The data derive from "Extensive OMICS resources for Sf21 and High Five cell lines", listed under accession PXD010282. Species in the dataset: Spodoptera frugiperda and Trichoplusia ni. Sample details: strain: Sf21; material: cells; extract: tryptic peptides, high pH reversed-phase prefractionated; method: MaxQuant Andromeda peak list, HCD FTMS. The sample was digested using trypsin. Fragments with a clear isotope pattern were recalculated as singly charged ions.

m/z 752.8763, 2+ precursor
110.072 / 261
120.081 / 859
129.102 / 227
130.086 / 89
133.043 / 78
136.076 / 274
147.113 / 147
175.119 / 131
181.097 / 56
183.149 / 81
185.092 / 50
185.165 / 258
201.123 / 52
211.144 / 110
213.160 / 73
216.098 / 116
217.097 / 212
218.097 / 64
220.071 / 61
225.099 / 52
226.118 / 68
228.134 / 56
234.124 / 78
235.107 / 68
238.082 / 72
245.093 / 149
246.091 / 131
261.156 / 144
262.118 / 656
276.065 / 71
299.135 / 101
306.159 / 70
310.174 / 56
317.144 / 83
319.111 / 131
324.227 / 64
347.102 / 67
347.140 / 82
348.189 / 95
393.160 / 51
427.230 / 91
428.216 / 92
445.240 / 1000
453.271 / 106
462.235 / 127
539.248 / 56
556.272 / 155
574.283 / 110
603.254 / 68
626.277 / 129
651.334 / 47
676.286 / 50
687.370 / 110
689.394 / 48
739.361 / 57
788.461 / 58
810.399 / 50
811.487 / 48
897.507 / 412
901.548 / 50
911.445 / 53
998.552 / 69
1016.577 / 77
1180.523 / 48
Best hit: FNMNTPLLEPSNK
Confidence: very strong
Modified residues: none
Molecular formula: C66H105N17O21S
Calculated monoisotopic mass: 1503.7392 Da
Explained intensity: 63%
Order taken from the database: F1-N2, P6-L7
Fragment assignments:
  120.081 immonium F
  129.102 y1-H2O
  130.086 y1-NH3
  147.113 y1
  183.149 internal PL-CO
  185.092 internal PS
  211.144 internal PL
  216.098 internal NT
  218.097 internal NM-CO
  234.124 a2
  245.093 b2-NH3
  246.091 internal NM
  261.156 y2
  262.118 b2
  299.135 internal PSN
  324.227 internal PLL
  347.140 internal MNT
  348.189 y3
  393.160 b3
  427.230 y4-H2O
  428.216 y4-NH3
  445.240 y4
  453.271 internal PLLE
  556.272 y5-H2O
  574.283 y5
  687.370 y6
  897.507 y8
  998.552 y9